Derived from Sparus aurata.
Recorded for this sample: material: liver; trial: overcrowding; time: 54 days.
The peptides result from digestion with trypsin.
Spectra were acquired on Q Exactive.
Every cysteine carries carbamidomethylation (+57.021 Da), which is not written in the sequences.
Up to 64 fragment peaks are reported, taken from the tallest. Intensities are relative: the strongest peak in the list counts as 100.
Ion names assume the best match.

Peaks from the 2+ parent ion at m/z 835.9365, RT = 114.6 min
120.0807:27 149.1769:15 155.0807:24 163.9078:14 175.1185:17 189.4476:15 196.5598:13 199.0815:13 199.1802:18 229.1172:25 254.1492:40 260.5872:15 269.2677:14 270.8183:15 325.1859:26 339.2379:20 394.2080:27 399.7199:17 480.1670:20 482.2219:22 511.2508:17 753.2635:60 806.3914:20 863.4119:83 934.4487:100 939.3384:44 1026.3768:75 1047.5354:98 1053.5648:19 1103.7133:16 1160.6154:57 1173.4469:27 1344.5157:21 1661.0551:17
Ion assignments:
* 175.1185 = y1+
* 806.3914 = y6+
* 863.4119 = y7+
* 934.4487 = y8+
* 1047.5354 = y9+
* 1160.6154 = y10+
* 511.2508 = b6+
* 254.1492 = int PGV
* 325.1859 = int APGV
Possible identities: {"ADAPGVILAGYNPAWR": "90%"}
Theoretical neutral mass: 1669.8576 Da
Precursor mass error: +0.5 ppm
Intensity explained: 44%
Source protein: Cytochrome P450, family 2, subfamily X, polypeptide 9 (LOC115586055, A0A671VMC7)
Protein positions: 110-125
Measured neutral mass: 1669.858 Da